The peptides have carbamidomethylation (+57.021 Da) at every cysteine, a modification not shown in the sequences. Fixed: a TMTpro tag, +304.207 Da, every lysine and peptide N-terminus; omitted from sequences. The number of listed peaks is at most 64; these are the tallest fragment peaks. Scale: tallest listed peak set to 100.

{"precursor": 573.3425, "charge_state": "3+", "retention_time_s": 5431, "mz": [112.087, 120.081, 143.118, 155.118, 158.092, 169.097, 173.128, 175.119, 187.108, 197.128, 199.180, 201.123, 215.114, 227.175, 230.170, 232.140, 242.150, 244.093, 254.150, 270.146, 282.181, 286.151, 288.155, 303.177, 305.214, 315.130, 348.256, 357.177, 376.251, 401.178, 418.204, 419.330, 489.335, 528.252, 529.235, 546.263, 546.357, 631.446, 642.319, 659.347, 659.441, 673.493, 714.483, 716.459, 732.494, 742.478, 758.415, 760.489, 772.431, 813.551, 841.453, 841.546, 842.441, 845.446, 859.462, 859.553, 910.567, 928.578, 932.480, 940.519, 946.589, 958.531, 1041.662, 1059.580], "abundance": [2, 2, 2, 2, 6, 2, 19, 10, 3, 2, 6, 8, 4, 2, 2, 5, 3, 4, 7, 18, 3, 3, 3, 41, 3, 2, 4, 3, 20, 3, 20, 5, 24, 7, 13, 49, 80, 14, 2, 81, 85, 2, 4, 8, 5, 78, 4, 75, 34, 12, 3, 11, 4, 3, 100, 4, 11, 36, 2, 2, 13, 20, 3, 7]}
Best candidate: ALGLTVSLIQDAGR
Chance of being right: 0.99
Explained intensity: 93%
Bonds covered: 13 of 13
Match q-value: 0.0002
Source protein: Peptidyl-tRNA hydrolase 2, mitochondrial (Ptrh2, F6S1A7)
Order not fixed by the main ion series: none
Matched peaks: 112.087 -> immonium R-NH3; 158.092 -> y1-NH3; 169.097 -> internal VS-H2O; 173.128 -> internal TV-CO; 175.119 -> y1; 187.108 -> internal VS; 199.180 -> internal LI-CO; 201.123 -> internal TV; 215.114 -> y2-NH3; 227.175 -> internal LI; 232.140 -> y2; 242.150 -> internal IQ; 244.093 -> internal QD; 270.146 -> internal TVS-H2O; 286.151 -> y3-NH3; 288.155 -> internal TVS; 303.177 -> y3; 305.214 -> tag ion; 315.130 -> internal QDA; 348.256 -> a1; 357.177 -> internal IQD; 376.251 -> b1; 401.178 -> y4-NH3; 418.204 -> y4; 489.335 -> b2; 528.252 -> y5-H2O; 529.235 -> y5-NH3; 546.263 -> y5; 546.357 -> b3; 631.446 -> a4; 642.319 -> y6-NH3; 659.347 -> y6; 659.441 -> b4; 732.494 -> a5; 742.478 -> b5-H2O; 760.489 -> b5; 772.431 -> y7; 841.453 -> y8-H2O; 841.546 -> b6-H2O; 842.441 -> y8-NH3; 859.462 -> y8; 859.553 -> b6; 928.578 -> b7-H2O; 940.519 -> y9-H2O; 946.589 -> b7; 958.531 -> y9; 1041.662 -> b8-H2O; 1059.580 -> y10

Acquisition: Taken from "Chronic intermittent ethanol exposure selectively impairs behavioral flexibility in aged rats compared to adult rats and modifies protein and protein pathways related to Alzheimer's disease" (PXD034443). Organism: Rattus norvegicus. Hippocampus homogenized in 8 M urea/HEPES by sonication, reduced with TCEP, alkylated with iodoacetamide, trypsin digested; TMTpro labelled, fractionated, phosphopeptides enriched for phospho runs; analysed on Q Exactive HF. Sample details: material: hippocampus; time: young adult (8 weeks old at start); tmt mix: ethanol gavage and water gavage rats; fraction: 16. The proteins underwent trypsin digestion. Instrument of acquisition: Q Exactive HF.